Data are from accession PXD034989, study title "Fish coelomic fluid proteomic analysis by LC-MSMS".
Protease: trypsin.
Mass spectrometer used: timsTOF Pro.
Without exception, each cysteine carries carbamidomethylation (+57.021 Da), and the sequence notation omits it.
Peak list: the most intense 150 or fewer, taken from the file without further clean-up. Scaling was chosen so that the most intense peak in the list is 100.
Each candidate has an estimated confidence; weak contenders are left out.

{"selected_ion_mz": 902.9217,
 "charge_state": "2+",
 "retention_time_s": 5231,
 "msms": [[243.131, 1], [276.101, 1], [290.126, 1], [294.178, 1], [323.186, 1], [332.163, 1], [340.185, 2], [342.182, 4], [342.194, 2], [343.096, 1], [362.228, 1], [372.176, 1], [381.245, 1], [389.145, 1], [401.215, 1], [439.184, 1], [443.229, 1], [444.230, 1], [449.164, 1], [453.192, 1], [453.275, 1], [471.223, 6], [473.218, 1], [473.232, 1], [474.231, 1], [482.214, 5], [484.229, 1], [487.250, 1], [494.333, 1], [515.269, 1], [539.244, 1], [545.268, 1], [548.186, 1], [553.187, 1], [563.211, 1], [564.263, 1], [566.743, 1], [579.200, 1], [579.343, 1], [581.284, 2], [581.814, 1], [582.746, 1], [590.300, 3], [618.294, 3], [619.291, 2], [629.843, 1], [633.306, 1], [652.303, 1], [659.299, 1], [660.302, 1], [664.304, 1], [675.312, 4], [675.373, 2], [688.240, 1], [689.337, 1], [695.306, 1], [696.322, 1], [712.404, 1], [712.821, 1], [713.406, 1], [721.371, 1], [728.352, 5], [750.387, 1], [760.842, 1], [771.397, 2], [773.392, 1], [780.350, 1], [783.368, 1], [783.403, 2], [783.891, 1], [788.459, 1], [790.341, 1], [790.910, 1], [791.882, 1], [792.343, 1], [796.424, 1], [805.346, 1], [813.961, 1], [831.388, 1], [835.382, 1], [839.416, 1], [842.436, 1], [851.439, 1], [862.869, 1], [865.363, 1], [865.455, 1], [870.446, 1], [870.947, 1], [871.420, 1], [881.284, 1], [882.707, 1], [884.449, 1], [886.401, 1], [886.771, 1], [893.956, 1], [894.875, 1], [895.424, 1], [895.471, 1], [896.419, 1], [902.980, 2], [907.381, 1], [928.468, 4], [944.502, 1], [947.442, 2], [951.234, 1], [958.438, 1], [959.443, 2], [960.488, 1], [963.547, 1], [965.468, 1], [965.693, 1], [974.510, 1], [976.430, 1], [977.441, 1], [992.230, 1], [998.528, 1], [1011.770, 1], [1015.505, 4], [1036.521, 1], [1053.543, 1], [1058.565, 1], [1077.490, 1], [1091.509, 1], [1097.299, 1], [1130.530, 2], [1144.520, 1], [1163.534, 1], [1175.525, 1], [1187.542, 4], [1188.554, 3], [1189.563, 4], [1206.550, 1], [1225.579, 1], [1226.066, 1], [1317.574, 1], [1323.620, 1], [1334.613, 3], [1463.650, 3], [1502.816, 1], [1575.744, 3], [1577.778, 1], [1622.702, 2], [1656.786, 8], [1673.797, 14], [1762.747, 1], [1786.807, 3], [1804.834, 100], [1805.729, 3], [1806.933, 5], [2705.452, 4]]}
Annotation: 482.214 y3 +CFR, 581.284 y4 +V, 728.352 y5 +F, 928.468 y7 +VT, 1015.505 y8 +S, 1130.530 y9 +D, 1187.542 y10 +G, 1334.613 y11 +F, 1463.650 y12 +E, 1673.797 y14 +PL, 342.182 b3 +MPL, 471.223 b4 +E, 618.294 b5 +F, 675.312 b6 +G, 790.341 b7 +D, 976.430 b9 +SV, 1077.490 b10 +T, 1323.620 b12 +FV, 564.263 y4-NH3, 1317.574 y11-NH3, 659.299 y11-NH3++, 780.350 y13-NH3++, 1656.786 y14-NH3, 958.438 b9-H2O, 1206.550 b11-H2O, 443.229 a4, 590.300 a5, 1804.834 prec, 340.185 internal-PLE, 449.164 internal-EFGD, 487.250 internal-PLEF, 444.230 a4 iso1, 619.291 b5 iso1, 977.441 b9 iso1, 1188.554 y10 iso1
Possible peptides:
1) MPLEFGDSVTFVCFR - secure, 99%
Modifications: only the fixed ones
Elemental formula: C82H121N19O23S2
Theoretical neutral mass: 1803.8324 Da
Bond coverage: 11 of 14
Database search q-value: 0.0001
Source protein: Regulator of complement activation group 2 protein 1 (TRC1, A0A650FJB3)
Position in protein: 612-626
Precursor neutral mass: 1803.829 Da
Stretches of unproven order: P2-L3, C13-R15